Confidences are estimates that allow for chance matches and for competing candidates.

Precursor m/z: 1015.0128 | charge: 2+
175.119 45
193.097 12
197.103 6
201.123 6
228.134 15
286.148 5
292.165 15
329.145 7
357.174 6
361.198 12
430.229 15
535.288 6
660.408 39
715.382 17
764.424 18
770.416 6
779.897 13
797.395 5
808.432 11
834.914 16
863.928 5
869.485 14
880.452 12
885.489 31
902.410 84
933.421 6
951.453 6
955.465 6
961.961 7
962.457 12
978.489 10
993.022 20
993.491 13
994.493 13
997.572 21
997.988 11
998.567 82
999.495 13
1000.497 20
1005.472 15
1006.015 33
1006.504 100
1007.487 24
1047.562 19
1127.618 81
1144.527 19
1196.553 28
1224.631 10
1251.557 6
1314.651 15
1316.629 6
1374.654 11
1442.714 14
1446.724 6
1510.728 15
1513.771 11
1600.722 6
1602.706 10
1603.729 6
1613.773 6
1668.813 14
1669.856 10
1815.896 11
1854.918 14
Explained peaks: {"175.12": "y1", "197.10": "b2-17", "228.13": "internal VQ", "286.15": "y2-17", "361.20": "b3", "715.38": "y6", "834.91": "y15(2+)", "863.93": "b16(2+)", "885.49": "y8", "902.41": "b8", "1006.02": "precursor-18(2+)", "1006.50": "precursor-17(2+)", "1127.62": "y10", "1144.53": "b10", "1224.63": "y11-18", "1314.65": "b12", "1442.71": "b13", "1613.77": "b15", "1668.81": "y15", "1815.90": "y16", "1854.92": "b17"}
Best hit: GRFPSQNDLEAVQGNIQR
Estimated confidence: very high
PTMs: none; Formula: C85H137N29O29; Monoisotopic mass: 2028.0137 Da; Intensity explained: 48%; Backbone bonds with an ion: 9 of 17; Specificity: one end was not made by the enzyme

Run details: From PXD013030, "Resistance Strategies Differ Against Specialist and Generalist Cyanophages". Recorded for this sample: organism: Synechococcus; treatment: cyanophage infection. Protease: trypsin. Instrument used: Q Exactive. Fragmentation used: HCD.